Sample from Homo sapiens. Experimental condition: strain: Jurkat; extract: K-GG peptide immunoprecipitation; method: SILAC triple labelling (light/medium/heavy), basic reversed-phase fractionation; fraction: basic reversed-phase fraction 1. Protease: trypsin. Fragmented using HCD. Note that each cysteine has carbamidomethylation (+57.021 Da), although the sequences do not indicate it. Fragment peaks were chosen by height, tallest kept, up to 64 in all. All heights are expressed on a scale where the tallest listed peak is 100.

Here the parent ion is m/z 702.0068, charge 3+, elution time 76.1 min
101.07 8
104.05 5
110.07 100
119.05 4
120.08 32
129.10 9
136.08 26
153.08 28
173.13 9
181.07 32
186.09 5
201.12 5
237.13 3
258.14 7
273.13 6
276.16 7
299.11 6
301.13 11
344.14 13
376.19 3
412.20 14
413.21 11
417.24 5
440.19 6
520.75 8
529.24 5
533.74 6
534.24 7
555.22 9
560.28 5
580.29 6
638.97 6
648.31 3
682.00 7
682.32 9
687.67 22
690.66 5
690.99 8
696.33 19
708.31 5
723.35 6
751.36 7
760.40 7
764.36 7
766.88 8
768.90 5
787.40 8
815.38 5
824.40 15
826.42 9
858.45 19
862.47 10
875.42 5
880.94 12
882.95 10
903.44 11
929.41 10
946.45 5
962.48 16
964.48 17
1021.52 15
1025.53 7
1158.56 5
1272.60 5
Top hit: (+43.01)-HYLDFINHYANLFHEK (0.99)
Formula: C99H134N26O26
Mass error: +1.1 ppm
Bonds covered: 12 of 15
Protein: Cytoplasmic dynein 1 heavy chain 1 (DYNC1H1, Q14204)
Position in protein: 3175-3190
Species: Homo sapiens
Measured neutral mass: 2102.999 Da
Order taken from the database: F5-I6, N11-L12, E15-K16
Explained peaks:
101.07 8 ?
104.05 5 ?
110.07 100 H immonium
119.05 4 ?
120.08 32 F immonium
129.10 9 y1-H2O
136.08 26 Y immonium
153.08 28 a1
173.13 9 ?
181.07 32 b1
186.09 5 internal AN
201.12 5 ?
237.13 3 ?
258.14 7 y2-H2O
273.13 6 internal HY-CO
276.16 7 y2
299.11 6 ?
301.13 11 internal HY
344.14 13 b2
376.19 3 internal LDF
412.20 14 ?
413.21 11 y3
417.24 5 ?
440.19 6 ?
520.75 8 ?
529.24 5 ?
533.74 6 b8-NH3 2+
534.24 7 b8-NH3 2+ isotope
555.22 9 ?
560.28 5 y4
580.29 6 ?
638.97 6 ?
648.31 3 ?
682.00 7 ?
682.32 9 ?
687.67 22 ?
690.66 5 ?
690.99 8 ?
696.33 19 precursor-NH3 3+
708.31 5 ?
723.35 6 ?
751.36 7 ?
760.40 7 ?
764.36 7 b12-NH3 2+
766.88 8 y12 2+
768.90 5 ?
787.40 8 y6
815.38 5 ?
824.40 15 y13 2+
826.42 9 ?
858.45 19 y7
862.47 10 ?
875.42 5 ?
880.94 12 y14 2+
882.95 10 ?
903.44 11 ?
929.41 10 b7-NH3
946.45 5 b7
962.48 16 y15 2+
964.48 17 ?
1021.52 15 y8
1025.53 7 ?
1158.56 5 y9
1272.60 5 y10